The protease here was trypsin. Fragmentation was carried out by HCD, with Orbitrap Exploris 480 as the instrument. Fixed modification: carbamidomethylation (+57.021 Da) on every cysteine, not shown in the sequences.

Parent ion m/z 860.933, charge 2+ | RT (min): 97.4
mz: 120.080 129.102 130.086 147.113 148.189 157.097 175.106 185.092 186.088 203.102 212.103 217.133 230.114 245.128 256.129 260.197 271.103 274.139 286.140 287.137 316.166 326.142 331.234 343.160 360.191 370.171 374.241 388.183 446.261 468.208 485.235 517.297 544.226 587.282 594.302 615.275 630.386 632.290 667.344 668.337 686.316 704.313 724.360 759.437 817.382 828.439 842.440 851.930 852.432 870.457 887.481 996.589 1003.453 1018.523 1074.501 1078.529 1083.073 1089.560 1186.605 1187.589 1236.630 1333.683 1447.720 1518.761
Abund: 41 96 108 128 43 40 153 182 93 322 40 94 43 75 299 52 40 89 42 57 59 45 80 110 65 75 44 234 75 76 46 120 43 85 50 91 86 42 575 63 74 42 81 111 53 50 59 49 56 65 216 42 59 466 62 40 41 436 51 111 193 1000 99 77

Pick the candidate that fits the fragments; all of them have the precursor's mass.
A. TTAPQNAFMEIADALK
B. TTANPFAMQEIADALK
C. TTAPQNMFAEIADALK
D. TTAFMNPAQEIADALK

Option B: TTANPFAMQEIADALK.

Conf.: confident
Peak assignments: y12 at 1333.683, y12²⁺ at 667.344, y9 at 1018.523, y10 at 1089.560, b2 at 203.102, b3-H2O at 256.129, b4 at 388.183, y8 at 887.481, y11 at 1236.630, b2-H2O at 185.092, a2 at 175.106, y1 at 147.113, y5 at 517.297, y1-NH3 at 130.086, y13 at 1447.720, y1-H2O at 129.102, int PF-CO at 217.133, int AN at 186.088, b6-NH3 at 615.275, b3 at 274.139, y6 at 630.386, y13²⁺ at 724.360, y3 at 331.234, y14 at 1518.761, b5-NH3 at 468.208, y4 at 446.261, int PF at 245.128, b4-H2O at 370.171, b7-NH3 at 686.316, a4 at 360.191, y8-NH3 at 870.457, int PFA at 316.166, int TAN at 287.137, precursor-H2O²⁺ M+1 at 852.432, y2 at 260.197, precursor-H2O²⁺ at 851.930, b5 at 485.235, imm. F at 120.080, int NP at 212.103